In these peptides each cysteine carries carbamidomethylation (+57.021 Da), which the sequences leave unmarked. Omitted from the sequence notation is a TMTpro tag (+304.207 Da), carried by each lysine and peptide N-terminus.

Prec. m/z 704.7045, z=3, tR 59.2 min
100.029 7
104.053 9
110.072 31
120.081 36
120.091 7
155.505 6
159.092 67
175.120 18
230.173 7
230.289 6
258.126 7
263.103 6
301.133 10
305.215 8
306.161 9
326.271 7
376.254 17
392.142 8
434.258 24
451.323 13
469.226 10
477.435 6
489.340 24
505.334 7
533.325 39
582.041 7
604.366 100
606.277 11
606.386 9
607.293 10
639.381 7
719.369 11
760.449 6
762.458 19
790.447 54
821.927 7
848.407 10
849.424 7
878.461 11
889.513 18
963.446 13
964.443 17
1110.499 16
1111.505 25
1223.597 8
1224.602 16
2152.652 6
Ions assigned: y(1) = 175.120, y(2) = 306.161, y(3) = 469.226, y(4) = 606.277, y(5) = 719.369, y(6) = 848.407, y(7) = 963.446, y(8) = 1110.499, y(9) = 1223.597, b(1) = 434.258, b(2) = 533.325, b(3) = 604.366, b(4) = 790.447, b(5) = 889.513, a(2) = 505.334, AW internal = 258.126, FD internal = 263.103, HY internal = 301.133, M immonium = 104.053, H immonium = 110.072, F immonium = 120.081, W immonium = 159.092, cleaved tag = 305.215
Putative peptide: EVAWVIFDEIHYMR (near certain, 99%)
PTMs: only the fixed ones
Matched intensity: 67%
Bond coverage: 13 of 13
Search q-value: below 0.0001
Neutral mass: 2111.092 Da
Order taken from the database: none

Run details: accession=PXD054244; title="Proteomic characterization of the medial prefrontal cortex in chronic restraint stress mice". organism=Mus musculus. Recorded for this sample: material: medial prefrontal cortex. Proteins were digested with trypsin. What were the spectra measured on? Orbitrap Fusion Lumos.